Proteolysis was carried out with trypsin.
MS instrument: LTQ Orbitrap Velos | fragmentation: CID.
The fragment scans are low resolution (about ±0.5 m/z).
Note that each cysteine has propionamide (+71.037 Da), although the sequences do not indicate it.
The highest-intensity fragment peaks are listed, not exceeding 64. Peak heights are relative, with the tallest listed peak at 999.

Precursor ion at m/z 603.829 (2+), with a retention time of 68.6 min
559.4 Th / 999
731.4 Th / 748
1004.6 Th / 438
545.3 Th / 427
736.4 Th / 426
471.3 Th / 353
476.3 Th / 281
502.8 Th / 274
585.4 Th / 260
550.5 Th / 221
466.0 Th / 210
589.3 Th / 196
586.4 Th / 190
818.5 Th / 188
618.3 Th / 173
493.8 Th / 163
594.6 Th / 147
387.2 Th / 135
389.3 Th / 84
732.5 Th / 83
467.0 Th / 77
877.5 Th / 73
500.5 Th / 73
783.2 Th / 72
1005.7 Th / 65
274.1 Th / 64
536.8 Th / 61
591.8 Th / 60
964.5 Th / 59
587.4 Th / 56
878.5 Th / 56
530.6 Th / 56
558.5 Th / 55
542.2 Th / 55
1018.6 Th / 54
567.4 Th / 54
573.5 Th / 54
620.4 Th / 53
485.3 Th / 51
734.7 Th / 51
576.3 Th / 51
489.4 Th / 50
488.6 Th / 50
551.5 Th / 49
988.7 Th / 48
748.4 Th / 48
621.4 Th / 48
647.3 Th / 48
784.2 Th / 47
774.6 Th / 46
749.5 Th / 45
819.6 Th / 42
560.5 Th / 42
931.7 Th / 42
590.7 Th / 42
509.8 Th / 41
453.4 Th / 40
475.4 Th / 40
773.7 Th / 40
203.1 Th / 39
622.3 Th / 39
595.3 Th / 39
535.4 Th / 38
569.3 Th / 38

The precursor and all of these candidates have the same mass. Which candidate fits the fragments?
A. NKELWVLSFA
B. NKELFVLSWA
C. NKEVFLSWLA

C: NKEVFLSWLA. Count of matched b and y ions: 3 for A, 7 for B and 13 for C.

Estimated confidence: secure
Explained peaks: y2 (203.1), y3 (389.3), b4-H2O (453.4), b4 (471.3), y4 (476.3), b8-H2O++ (493.8), b8++ (502.8), b9-H2O++ (550.5), b9++ (559.4), y5 (589.3), b5 (618.3), b6 (731.4), b6 M+1 (732.5), y6 (736.4), b7 (818.5), b7 M+1 (819.6), y8 (964.5), b8 (1004.6), b8 M+1 (1005.7)